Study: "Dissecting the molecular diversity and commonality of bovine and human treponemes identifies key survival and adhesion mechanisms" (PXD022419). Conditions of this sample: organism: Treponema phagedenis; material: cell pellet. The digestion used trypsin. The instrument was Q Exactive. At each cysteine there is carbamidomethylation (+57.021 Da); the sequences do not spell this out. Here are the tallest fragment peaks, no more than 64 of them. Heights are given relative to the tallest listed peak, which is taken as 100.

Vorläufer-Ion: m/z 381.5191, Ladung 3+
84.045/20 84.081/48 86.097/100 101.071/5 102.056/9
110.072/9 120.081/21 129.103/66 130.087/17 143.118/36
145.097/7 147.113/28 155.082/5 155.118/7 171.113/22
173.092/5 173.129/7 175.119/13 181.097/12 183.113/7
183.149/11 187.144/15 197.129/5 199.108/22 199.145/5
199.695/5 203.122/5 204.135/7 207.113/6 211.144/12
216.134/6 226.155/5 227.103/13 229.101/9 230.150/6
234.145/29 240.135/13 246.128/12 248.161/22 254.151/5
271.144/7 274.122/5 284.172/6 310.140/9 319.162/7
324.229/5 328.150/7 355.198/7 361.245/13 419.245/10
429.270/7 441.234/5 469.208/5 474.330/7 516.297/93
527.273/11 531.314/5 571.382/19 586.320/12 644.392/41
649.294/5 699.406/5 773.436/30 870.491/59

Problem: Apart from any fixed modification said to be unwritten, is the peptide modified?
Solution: Modifications to report: none.

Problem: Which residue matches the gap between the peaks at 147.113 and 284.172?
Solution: The residue matching the gap of 137.059 is histidine (H), residue mass 137.059.

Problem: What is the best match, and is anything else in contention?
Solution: CIDQVGWHK (prob. 98%)

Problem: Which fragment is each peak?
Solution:
| m/z | ion |
|---|---|
| 147.113 | y(1) |
| 284.172 | y(2) |
| 527.273 | y(4) |
| 274.122 | b(2) |
| 129.103 | y(1)-18 |
| 130.087 | y(1)-17 |
| 246.128 | a(2) |
| 84.045 | imm(Q-17) |
| 84.081 | imm(K-17) |
| 86.097 | imm(L/I) |
| 101.071 | imm(Q) |
| 110.072 | imm(H) |
Another precursor seems to contribute: GLTPEKPMIR, 3+, precursor 381.22. Ions: b(2) 171.113, y(1) 175.119, y(3) 419.245, y(4) 516.297, y(5) 644.392, y(6) 773.436, y(7) 870.491